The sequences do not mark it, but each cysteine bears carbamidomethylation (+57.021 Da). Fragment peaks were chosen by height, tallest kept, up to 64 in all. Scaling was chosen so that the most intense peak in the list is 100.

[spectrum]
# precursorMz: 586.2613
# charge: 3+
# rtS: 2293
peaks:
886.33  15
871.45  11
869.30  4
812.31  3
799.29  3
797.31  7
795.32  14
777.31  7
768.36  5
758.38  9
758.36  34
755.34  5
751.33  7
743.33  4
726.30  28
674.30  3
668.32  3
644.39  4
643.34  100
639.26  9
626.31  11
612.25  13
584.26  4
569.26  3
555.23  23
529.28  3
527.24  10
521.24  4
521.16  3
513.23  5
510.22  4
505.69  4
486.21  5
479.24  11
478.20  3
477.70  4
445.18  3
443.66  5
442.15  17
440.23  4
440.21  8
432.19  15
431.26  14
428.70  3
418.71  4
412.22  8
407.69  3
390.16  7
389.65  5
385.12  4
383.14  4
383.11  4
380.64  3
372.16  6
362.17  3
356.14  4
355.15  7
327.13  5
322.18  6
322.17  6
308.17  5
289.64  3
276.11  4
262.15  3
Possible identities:
#1 SCHGIGNCLDPDNLGK 0.99
Molecular formula: C70H113N23O26S2
Bond coverage: 10 of 15
Annotated peaks: [(322.18, "y6(2+)"), (327.13, "int(PDN)"), (385.12, "b3"), (431.26, "y4"), (440.21, "int(PDNL)"), (442.15, "b4"), (443.66, "b8(2+)"), (445.18, "int(IGNC)"), (527.24, "a5"), (555.23, "b5"), (584.26, "a6"), (612.25, "b6"), (626.31, "y6-17"), (643.34, "y6"), (726.30, "b7"), (758.36, "y7"), (777.31, "b14(2+)"), (797.31, "b15-17(2+)"), (869.30, "b8-17"), (871.45, "y8"), (886.33, "b8")]

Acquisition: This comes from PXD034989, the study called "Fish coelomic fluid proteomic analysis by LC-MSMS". Cleaved with trypsin. Analysis was carried out on timsTOF Pro.